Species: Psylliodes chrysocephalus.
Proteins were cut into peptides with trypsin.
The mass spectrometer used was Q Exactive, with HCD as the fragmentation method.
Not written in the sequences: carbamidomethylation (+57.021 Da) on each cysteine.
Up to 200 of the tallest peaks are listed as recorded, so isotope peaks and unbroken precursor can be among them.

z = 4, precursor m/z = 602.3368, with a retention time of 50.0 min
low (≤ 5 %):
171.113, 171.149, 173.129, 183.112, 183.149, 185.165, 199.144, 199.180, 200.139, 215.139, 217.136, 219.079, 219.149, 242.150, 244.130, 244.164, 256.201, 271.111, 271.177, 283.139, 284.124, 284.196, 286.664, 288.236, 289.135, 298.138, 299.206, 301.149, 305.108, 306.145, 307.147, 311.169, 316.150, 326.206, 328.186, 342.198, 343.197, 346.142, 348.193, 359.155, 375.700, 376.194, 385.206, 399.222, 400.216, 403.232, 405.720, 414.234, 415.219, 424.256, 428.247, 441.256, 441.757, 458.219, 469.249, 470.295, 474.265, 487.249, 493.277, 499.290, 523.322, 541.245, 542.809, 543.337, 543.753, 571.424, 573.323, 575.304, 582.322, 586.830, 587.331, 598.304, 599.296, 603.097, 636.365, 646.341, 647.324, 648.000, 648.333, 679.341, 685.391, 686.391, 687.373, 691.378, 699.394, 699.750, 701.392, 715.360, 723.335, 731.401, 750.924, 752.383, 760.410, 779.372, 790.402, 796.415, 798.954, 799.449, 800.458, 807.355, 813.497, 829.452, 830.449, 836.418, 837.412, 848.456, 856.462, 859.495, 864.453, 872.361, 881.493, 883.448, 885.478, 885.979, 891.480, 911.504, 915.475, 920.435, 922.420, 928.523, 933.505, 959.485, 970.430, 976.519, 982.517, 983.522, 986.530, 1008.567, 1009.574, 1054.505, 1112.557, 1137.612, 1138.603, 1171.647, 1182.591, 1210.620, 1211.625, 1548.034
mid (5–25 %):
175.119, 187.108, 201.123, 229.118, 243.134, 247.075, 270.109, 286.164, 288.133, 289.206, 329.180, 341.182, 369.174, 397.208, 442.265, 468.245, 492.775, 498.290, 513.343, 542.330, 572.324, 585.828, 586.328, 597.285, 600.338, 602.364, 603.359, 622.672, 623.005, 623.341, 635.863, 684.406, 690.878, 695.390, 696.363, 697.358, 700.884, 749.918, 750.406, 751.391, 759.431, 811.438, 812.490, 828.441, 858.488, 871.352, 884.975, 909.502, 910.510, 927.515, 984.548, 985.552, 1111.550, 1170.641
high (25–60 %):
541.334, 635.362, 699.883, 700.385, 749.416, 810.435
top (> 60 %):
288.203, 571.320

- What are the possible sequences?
  AKEIVPGDVVEVSVGDKIPADIR
Confidence in the match: 99%
Next best: n/a

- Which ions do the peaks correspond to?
  int VV-CO = 171.149, y1 = 175.119, b2-NH3 = 183.112, int VS = 187.108, int VV = 199.144, b2 = 200.139, int VE-CO = 201.123, int EI-CO = 215.139, int VE = 229.118, int EI = 243.134, int DK = 244.130, int PGD = 270.109, int PGD+i = 271.111, y2-NH3 = 271.177, int PAD = 284.124, y5²⁺ = 286.164, y5²⁺+i = 286.664, y2 = 288.203, y2+i = 289.206, int EVS-H2O = 298.138, int GDK = 301.149, b3-H2O = 311.169, int EVS = 316.150, int VVE = 328.186, b3 = 329.180, int VSVG = 343.197, int SVGD = 359.155, int VPGD = 369.174, b8-NH3²⁺ = 397.208, int VGDK = 400.216, y3 = 403.232, b8²⁺ = 405.720, int GDKI = 414.234, int VEVS = 415.219, b4-H2O = 424.256, b4 = 442.265, int PGDVV = 468.245, int PGDVV+i = 469.249, int KEIV = 470.295, y4 = 474.265, y9²⁺ = 492.775, y9²⁺+i = 493.277, a5 = 513.343, b5-H2O = 523.322, b5 = 541.334, y5 = 571.320, y5+i = 572.324, y5+2i = 573.323, y11²⁺ = 585.828, y11²⁺+i = 586.328, y11²⁺+2i = 586.830, y11²⁺+3i = 587.331, int PGDVVE = 597.285, y18³⁺ = 622.672, y18³⁺+i = 623.005, y18³⁺+2i = 623.341, y12²⁺ = 635.362, y12²⁺+i = 635.863, y12²⁺+2i = 636.365, y6 = 684.406, y13-H2O²⁺ = 690.878, y13-H2O²⁺+i = 691.378, y13²⁺ = 699.883, y13²⁺+i = 700.385, y13²⁺+2i = 700.884, y13²⁺+3i = 701.392, b15-H2O²⁺ = 731.401, y14²⁺ = 749.416, y14²⁺+i = 749.918, y15²⁺ = 798.954, y15²⁺+i = 799.449, b8 = 810.435, b8+i = 811.438, y7 = 812.490, y7+i = 813.497, y16²⁺ = 856.462, y17²⁺ = 884.975, y17²⁺+i = 885.478, y17²⁺+2i = 885.979, b9-H2O = 891.480, b9 = 909.502, b9+i = 910.510, y8 = 927.515, y8+i = 928.523, y18²⁺ = 933.505, y9 = 984.548, y9+i = 985.552, b10 = 1008.567, b10+i = 1009.574, b11 = 1137.612, y11 = 1170.641, y11+i = 1171.647
Looks chimeric with: DMVVIAGEELK, 2+, precursor 602.32. Ions: b2 = 247.075, b3 = 346.142, y5 = 575.304, y6 = 646.341, y8 = 858.488